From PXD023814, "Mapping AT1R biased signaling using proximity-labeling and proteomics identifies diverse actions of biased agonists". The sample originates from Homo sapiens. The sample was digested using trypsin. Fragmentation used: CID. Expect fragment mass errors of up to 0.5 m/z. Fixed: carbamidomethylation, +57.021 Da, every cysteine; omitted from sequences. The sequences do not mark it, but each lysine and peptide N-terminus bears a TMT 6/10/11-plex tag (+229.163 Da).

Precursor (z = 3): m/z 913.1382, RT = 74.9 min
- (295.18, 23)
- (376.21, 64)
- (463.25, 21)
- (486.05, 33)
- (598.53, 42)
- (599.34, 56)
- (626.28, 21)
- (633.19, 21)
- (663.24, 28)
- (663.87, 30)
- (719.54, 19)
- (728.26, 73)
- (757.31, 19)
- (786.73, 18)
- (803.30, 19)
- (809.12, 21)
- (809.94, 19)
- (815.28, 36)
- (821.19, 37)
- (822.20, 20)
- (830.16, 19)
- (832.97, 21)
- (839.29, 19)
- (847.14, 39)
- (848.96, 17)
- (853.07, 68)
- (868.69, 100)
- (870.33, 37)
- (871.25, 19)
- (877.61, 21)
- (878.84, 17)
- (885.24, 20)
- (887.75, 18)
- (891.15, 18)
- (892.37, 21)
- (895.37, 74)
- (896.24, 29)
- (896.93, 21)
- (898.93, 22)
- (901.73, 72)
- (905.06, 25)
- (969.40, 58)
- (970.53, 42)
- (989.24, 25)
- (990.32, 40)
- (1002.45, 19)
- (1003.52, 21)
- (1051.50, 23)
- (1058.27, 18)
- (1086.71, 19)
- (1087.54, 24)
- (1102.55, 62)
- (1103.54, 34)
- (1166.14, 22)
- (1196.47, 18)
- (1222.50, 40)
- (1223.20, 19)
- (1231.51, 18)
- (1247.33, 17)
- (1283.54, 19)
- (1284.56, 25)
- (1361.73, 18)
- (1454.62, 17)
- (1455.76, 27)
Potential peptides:
* NPNAMLVNLEEPLASTYQDILY, probability 90%
Mods: only the fixed ones; Chemical formula: C120[13C]4H194N27[15N]O39S; Error: +1.6 ppm; Share of listed intensity explained: 27%; Bonds covered: 9 of 21; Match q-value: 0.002; From protein: Ras GTPase-activating-like protein IQGAP1 (IQGAP1, P46940); Termini: one end was not made by the enzyme
Annotated peaks: y2 295.18, y8 1002.45, y11 1283.54, b4 626.28, b5 757.31, b6 870.33, b7 969.40, b9 1196.47, b11 1454.62, b11²⁺ 728.26, b13²⁺ 832.97, b14²⁺ 868.69, b20²⁺ 1222.50, b6 13C 871.25, b7 13C 970.53